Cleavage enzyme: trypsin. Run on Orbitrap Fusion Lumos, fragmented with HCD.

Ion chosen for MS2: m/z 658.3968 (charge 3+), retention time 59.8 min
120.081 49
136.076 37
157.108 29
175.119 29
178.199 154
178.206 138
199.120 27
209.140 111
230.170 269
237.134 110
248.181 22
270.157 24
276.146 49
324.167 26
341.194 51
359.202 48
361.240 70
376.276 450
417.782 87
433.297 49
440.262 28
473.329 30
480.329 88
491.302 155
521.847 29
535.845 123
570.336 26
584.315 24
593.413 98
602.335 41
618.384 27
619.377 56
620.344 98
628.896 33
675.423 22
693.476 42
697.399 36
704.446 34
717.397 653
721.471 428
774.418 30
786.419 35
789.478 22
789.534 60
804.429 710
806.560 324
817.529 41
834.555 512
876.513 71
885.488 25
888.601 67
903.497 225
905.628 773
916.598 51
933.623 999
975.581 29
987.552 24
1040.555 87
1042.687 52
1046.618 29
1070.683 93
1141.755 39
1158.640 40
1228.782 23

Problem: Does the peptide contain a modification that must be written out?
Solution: Yes, record a TMT 6/10/11-plex tag on K15.

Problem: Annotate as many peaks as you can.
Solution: {"376.276": "y1", "491.302": "y2", "620.344": "y3", "717.397": "y4", "359.202": "y4++", "804.429": "y5", "903.497": "y6", "1040.555": "y7", "480.329": "b4", "593.413": "b5", "721.471": "b6", "361.240": "b6++", "834.555": "b7", "417.782": "b7++", "933.623": "b8", "1070.683": "b9", "535.845": "b9++", "628.896": "b11++", "602.335": "y3-H2O", "786.419": "y5-H2O", "885.488": "y6-H2O", "237.134": "b2-NH3", "175.119": "b3-H2O++", "704.446": "b6-NH3", "817.529": "b7-NH3", "916.598": "b8-NH3", "693.476": "a6", "806.560": "a7", "905.628": "a8", "1042.687": "a9", "324.167": "internal-HVS", "230.170": "cleaved tag"}

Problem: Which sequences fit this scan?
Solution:
* RPLILQLVHVSPEDK[TMT6plex], 0.99

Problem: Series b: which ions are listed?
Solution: b4, b5, b6, b7, b8, b9 and b11.

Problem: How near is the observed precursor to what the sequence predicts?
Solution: The error is +0.7 ppm, given a calculated m/z of 658.3964.

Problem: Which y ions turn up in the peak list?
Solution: y1, y2, y3, y4, y5, y6 and y7.

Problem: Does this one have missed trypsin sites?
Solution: Missed cleavages: none.